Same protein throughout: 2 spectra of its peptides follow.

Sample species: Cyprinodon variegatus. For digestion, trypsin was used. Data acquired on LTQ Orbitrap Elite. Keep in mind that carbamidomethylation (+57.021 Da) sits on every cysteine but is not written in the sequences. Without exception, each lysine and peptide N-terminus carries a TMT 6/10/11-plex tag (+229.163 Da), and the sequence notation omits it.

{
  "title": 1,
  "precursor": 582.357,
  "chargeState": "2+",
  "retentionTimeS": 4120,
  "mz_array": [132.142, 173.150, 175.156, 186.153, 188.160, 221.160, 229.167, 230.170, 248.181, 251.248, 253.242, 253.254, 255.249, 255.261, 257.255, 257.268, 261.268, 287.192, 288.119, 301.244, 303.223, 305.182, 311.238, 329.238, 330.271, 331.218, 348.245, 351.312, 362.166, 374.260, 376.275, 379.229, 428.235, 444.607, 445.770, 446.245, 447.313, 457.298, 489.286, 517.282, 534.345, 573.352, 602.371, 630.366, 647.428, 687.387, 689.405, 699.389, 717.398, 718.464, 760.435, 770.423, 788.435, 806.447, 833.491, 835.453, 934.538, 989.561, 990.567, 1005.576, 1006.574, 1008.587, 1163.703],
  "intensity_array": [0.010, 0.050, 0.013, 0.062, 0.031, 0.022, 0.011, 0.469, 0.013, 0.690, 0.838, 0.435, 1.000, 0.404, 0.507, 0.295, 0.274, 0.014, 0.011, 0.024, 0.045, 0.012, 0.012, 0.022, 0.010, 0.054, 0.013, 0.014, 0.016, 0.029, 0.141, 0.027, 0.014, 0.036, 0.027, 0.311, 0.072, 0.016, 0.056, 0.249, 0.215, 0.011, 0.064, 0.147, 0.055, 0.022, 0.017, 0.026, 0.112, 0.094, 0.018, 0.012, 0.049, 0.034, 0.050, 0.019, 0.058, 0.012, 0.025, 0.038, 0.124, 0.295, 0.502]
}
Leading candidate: TDAISAK [firm, 99%]
Peak annotations:
mz,ion
1163.703,p+
230.170,intact tag
446.245,b2+
517.282,b3+
534.345,y3+
630.366,b4+
376.275,y1+
717.398,b5+
718.464,y5+
447.313,y2+
602.371,a4+
489.286,a3+
647.428,y4+
331.218,b1+
833.491,y6+
788.435,b6+
303.223,a1+
699.389,b5-H2O+
760.435,a6+
689.405,a5+
428.235,b2-H2O+
770.423,b6-H2O+
573.352,p-H2O++

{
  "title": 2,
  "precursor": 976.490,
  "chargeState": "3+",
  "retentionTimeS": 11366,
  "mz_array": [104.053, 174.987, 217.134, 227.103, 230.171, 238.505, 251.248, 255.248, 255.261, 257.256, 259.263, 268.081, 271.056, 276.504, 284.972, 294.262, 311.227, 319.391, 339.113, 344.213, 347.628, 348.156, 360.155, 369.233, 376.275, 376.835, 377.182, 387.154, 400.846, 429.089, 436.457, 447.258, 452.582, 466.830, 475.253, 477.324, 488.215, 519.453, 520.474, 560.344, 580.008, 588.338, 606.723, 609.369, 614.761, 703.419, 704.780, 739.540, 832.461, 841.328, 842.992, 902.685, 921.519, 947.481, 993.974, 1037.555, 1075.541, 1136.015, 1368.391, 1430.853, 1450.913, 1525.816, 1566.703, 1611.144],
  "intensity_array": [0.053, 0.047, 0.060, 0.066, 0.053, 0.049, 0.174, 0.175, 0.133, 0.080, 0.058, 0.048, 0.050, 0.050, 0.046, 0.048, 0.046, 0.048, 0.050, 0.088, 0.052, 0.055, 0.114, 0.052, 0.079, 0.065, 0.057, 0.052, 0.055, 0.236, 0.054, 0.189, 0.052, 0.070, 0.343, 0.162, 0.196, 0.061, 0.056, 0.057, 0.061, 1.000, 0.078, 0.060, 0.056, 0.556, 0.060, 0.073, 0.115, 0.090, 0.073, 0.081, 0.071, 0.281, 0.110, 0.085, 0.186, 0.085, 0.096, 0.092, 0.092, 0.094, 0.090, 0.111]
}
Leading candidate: NMIPFDQMTIEDLNDAFPETK [firm, 99%]
Peak annotations:
mz,ion
588.338,b3+
703.419,y4+
475.253,b2+
947.481,b6+
488.215,internal-PFDQ
447.258,a2+
1075.541,b7+
477.324,y2+
832.461,b5+
360.155,internal-PFD
344.213,b1+
376.275,y1+
921.519,y6+
227.103,internal-PE
560.344,a3+
230.171,intact tag
104.053,Imm-M

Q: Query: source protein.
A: ATP synthase subunit d, mitochondrial (A0A3Q2EHS2).

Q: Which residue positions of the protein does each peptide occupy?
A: TDAISAK (35-41), NMIPFDQMTIEDLNDAFPETK (124-144).

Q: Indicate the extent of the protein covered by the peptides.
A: 28 of 161 residues; coverage 17%.